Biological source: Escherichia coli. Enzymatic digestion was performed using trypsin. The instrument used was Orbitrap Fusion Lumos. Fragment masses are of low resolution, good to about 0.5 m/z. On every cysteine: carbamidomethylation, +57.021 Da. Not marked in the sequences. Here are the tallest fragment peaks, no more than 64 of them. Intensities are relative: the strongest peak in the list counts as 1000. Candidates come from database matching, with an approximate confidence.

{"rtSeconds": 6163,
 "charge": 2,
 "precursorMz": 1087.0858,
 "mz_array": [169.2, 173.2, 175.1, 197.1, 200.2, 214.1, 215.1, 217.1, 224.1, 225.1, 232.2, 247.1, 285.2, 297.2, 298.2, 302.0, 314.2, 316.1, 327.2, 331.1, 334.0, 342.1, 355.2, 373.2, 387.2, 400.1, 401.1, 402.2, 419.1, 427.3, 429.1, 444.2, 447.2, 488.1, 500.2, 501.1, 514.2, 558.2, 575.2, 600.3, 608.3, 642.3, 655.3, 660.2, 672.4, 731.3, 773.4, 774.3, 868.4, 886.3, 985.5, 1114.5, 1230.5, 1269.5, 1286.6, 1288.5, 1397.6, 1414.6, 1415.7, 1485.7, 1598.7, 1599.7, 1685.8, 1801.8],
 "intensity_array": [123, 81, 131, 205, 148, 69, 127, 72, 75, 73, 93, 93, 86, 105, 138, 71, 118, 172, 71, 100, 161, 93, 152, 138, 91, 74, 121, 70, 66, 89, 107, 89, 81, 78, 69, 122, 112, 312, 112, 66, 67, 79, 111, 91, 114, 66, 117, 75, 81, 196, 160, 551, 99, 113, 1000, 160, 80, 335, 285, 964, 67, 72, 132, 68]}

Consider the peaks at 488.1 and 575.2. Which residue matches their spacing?
The two peaks differ by 87.1; this matches serine (S), residue mass 87.0.

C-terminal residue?
Arginine, i.e. R.

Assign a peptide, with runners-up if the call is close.
KLMDSIAKGDEVLTNGGLVGR (confident, 99%)

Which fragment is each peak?
175.1  y1
232.2  y2
331.1  y3
444.2  y4
501.1  y5
558.2  y6
672.4  y7
773.4  y8
886.3  y9
985.5  y10
1114.5  y11
1286.6  y13
1414.6  y14
1485.7  y15
1685.8  y17
373.2  b3
488.1  b4
575.2  b5
215.1  y2-NH3
314.2  y3-NH3
655.3  y7-NH3
868.4  y9-H2O
1397.6  y14-NH3
224.1  b2-H2O
355.2  b3-H2O
1598.7  b15-NH3
660.2  a6
731.3  a7
1269.5  y13-NH3 or b12-H2O
774.3  y8 M+1
1415.7  y14 M+1
1599.7  b15-NH3 M+1

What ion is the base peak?
Assignment for m/z 1286.6: y13, i.e. the last 13 residues (GDEVLTNGGLVGR), charge 1+.

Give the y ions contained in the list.
y1, y2, y3, y4, y5, y6, y7, y8, y9, y10, y11, y13, y14, y15 and y17.

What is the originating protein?
Sec translocon accessory complex subunit YajC (yajC, P0ADZ9), residues 51 to 71.

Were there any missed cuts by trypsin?
Yes, 2; the enzyme did not cut after K1 and K8.